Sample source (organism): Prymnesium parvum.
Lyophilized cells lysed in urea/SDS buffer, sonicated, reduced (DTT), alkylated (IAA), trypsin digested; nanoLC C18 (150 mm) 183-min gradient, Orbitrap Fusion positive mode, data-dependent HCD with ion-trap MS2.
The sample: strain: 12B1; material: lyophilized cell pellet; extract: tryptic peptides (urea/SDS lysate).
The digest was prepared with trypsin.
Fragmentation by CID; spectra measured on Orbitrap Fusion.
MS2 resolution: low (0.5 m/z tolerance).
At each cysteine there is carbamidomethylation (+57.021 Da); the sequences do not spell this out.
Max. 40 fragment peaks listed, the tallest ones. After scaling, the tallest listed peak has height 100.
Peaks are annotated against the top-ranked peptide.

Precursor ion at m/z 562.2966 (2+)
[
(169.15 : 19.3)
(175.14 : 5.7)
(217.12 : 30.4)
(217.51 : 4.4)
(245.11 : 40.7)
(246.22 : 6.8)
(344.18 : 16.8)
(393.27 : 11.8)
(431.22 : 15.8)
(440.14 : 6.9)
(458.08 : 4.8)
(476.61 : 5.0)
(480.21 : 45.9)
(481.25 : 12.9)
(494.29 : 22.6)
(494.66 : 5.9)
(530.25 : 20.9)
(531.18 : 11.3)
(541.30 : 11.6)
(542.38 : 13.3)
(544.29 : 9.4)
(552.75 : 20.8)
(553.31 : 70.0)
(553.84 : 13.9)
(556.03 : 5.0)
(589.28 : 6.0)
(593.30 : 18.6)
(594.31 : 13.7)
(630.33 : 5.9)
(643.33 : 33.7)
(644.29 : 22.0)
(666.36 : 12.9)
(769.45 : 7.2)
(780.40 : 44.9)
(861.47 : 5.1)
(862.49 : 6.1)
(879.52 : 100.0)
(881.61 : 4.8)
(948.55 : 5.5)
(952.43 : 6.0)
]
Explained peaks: 175.14 [y1]; 393.27 [y3]; 494.29 [y4]; 666.36 [y6]; 780.40 [y7]; 879.52 [y8]; 245.11 [b2]; 344.18 [b3]; 630.33 [b6]; 862.49 [y8-NH3]; 431.22 [y8-H2O(2+)]; 541.30 [b5-H2O]; 217.12 [a2]; 553.31 [precursor-H2O(2+)]
Possible identities:
#1 LMVNTATFAR (prob. 99%)
Mods: none; Chemical formula: C49H82N14O14S; Theoretical neutral mass: 1122.5856 Da; Matched intensity: 55%; Bonds covered: 6 of 9; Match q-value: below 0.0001; Source protein: Autophagy-related protein 9 (AB1Y20_008658, A0AB34ITV7); Position in protein: 213-222; Species: Prymnesium parvum; Order taken from the database: L1-M2, T5-A6, F8-A9